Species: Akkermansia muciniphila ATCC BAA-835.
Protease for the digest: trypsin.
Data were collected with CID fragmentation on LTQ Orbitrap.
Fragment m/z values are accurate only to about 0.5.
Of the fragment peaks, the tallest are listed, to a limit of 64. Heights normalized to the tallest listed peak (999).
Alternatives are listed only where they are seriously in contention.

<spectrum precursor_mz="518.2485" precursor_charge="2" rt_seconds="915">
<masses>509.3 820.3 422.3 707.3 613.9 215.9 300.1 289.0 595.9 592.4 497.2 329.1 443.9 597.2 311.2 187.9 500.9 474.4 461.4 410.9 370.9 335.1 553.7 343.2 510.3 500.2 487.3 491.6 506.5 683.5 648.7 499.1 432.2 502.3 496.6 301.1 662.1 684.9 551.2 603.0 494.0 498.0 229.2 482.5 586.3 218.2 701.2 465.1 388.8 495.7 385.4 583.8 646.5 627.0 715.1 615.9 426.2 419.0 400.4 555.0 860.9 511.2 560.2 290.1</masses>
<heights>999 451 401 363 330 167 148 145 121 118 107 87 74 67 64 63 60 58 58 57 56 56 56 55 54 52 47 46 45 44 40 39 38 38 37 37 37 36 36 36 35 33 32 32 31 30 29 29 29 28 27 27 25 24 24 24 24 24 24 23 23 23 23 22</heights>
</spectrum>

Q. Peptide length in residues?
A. Peptide length = 9 residues.

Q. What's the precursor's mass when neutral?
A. 1034.482 Da, i.e. (m/z − 1.00728) × 2.

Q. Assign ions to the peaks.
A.
ion	m/z
b2	215.9
b3	329.1
y2	335.1
y3	422.3
b4-H2O	426.2
b5-H2O	497.2
precursor-H2O 2+	509.3
y5	592.4
b6-NH3	597.2
b7	701.2
y6	707.3
y7	820.3

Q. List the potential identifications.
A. NTLDAVSC[Carbamidomethyl]R, secure

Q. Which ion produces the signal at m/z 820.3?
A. Peak m/z 820.3 -> y7: the last 7 residues (LDAVSCR), charge 1+.